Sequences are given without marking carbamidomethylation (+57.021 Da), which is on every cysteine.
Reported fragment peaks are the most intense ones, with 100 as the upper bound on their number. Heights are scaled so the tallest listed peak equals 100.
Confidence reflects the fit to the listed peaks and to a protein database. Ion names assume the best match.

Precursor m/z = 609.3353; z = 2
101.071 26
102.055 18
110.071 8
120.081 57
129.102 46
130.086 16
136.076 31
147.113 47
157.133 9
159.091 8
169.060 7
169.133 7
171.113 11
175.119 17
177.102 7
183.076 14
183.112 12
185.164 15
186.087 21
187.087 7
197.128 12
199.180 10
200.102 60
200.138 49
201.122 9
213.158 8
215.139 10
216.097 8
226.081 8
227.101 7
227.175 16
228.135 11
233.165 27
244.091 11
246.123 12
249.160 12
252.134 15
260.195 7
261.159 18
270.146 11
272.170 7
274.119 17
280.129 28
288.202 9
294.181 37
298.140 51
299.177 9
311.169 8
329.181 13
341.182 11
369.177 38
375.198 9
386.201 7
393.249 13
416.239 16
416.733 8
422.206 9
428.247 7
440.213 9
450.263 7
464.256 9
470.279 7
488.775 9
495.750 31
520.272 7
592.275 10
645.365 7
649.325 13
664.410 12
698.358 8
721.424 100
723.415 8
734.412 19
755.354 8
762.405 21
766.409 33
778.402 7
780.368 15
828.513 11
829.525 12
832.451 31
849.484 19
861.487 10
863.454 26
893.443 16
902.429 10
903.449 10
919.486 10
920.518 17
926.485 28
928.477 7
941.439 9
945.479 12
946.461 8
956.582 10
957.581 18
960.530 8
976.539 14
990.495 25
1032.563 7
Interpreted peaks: 147.113 -> y1 +K, 294.181 -> y2 +F, 393.249 -> y3 +V, 721.424 -> y7, 849.484 -> y8 +Q, 920.518 -> y9 +A, 298.140 -> b3 +(-17.03)-QSV, 369.177 -> b4 +A, 129.102 -> y1-H2O, 130.086 -> y1-NH3, 832.451 -> y8-NH3, 416.239 -> y8-H2O 2+, 416.733 -> y8-NH3 2+, 280.129 -> b3-H2O, 270.146 -> a3, 341.182 -> a4, 216.097 -> internal GGT, 329.181 -> internal GGTL, 386.201 -> internal SVAQ, 101.071 -> Q immonium, 120.081 -> F immonium
Rank 1: (-17.03)-QSVAQGGTLVFK
Est. probability: 90%
Alternative assignments: none
Mods: cyclisation to pyroglutamate on the N-terminus
Mass error: +8.9 ppm
Share of listed intensity explained: 36%
Backbone bonds with an ion: 6 of 11
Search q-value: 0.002
Measured neutral mass: 1216.656 Da
Order not shown by the fragments: Q1-V3, G6-L9

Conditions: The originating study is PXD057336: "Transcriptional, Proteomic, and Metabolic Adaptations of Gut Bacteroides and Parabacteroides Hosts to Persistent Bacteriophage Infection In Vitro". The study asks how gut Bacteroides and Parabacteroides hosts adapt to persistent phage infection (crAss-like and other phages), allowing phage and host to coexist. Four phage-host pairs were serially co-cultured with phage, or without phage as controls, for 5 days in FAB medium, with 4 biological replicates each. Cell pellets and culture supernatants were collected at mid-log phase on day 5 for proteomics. The digesting enzyme was trypsin. Recorded with HCD fragmentation (instrument: Orbitrap Exploris 480).